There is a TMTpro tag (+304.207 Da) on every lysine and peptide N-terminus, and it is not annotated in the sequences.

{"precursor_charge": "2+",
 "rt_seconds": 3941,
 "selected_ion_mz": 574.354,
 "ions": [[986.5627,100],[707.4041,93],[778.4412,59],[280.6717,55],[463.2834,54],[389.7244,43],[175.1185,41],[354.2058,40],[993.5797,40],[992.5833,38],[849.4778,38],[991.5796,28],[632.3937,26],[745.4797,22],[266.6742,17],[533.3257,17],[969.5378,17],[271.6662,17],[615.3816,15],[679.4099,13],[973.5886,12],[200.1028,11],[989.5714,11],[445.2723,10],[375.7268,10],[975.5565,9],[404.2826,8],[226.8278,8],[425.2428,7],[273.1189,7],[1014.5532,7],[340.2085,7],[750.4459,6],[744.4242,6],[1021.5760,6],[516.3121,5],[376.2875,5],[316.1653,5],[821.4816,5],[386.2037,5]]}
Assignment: VEVLIDR (99%)
Elemental formula: C45[13C]7H91N11[15N]2O15; Theoretical neutral mass: 1146.6933 Da; Share of listed intensity explained: 18%; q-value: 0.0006; Source protein: Small ribosomal subunit protein bS1 (rpsA, Q6MP05); Species: Bdellovibrio bacteriovorus; Precursor neutral mass: 1146.693 Da; Stretches of unproven order: I5-D6
Peak identities: 175.1185 -> y1 | 273.1189 -> y2-NH3 | 376.2875 -> a1 | 386.2037 -> y3-NH3 | 404.2826 -> b1 | 516.3121 -> y4 | 533.3257 -> b2 | 615.3816 -> y5 | 632.3937 -> b3 | 744.4242 -> y6 | 745.4797 -> b4 | 973.5886 -> b6

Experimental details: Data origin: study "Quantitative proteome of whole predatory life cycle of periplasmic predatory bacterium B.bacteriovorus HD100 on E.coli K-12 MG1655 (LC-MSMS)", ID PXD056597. The sample material stems from Bdellovibrio bacteriovorus HD100. Enzyme used for proteolysis: trypsin. The peptides were measured on Orbitrap Fusion Lumos.